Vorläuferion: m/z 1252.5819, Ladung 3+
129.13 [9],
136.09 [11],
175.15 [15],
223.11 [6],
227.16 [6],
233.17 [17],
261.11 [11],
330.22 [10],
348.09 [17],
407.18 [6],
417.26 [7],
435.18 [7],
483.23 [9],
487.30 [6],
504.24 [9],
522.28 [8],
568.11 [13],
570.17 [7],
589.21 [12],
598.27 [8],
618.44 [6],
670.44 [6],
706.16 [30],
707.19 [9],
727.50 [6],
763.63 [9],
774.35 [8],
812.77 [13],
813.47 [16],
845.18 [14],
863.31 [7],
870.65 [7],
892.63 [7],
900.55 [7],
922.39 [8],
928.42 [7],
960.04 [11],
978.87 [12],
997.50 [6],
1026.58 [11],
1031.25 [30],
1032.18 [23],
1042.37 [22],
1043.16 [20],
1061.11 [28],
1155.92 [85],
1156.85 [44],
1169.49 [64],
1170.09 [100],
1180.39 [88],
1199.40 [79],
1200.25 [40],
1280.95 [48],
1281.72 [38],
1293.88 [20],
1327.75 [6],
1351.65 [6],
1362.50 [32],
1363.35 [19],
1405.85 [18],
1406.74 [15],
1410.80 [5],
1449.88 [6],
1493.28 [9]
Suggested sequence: YSPYSSSSSSYYSPEGALCDVDAYGTVQLRPLHR - 99%
Theoretical neutral mass: 3754.7210 Da
Error: +0.8 ppm
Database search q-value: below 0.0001
Species: Mus musculus
Fragment ions:
mz,ion
136.09,Y immonium
175.15,y1
223.11,a2
233.17,b2-H2O
330.22,b3-H2O
348.09,b3
407.18,y3-H2O
483.23,a4
504.24,y4-H2O
522.28,y4
570.17,a5
589.21,y10^2+
598.27,b5
706.16,y12^2+
763.63,y13^2+
774.35,y6-NH3
870.65,y15^2+
928.42,b9-H2O
978.87,y17^2+
1042.37,y19^2+
1155.92,y21^2+
1169.49,y32^3+
1199.40,y22^2+
1280.95,y23^2+
1362.50,y24^2+
1405.85,y25^2+
1410.80,y12

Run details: Source organism: Mus musculus. Recorded for this sample: strain: TX1072 female embryonic stem cell line or derived clone; material: embryonic stem cell nuclear extract; extract: anti-FLAG immunoprecipitation, on-bead digest. Digestion: trypsin. Recorded with HCD fragmentation (instrument: Orbitrap Fusion). Fragment m/z values are accurate only to about 0.5.